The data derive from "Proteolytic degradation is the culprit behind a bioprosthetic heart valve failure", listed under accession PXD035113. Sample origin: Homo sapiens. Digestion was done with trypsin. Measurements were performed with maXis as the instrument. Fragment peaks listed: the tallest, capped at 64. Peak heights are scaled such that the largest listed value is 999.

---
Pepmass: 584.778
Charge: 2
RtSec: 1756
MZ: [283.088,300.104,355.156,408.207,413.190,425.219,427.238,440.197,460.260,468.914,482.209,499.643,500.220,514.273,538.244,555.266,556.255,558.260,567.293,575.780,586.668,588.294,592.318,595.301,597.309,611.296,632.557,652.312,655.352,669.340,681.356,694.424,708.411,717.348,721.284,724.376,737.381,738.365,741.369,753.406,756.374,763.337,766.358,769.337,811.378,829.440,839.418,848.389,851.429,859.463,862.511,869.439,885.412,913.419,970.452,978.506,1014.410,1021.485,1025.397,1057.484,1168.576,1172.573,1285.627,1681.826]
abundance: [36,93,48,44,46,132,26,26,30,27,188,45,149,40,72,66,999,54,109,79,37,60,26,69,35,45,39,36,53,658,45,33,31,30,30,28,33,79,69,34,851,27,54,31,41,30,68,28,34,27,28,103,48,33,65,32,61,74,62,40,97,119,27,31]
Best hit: (pyro)-EGMLSIMSYR
Estimated confidence: 75%
Other candidates: another sequence or form 25%
Neutral mass: 1167.541 Da
Fragment matches: 300.104: b3; 413.190: b4; 425.219: y3; 482.209: b5-H2O; 500.220: b5; 538.244: y4-H2O; 556.255: y4; 575.780: parent-H2O^2; 595.301: b6-H2O; 652.312: y5-NH3; 669.340: y5; 738.365: y6-H2O; 756.374: y6; 851.429: y7-H2O; 869.439: y7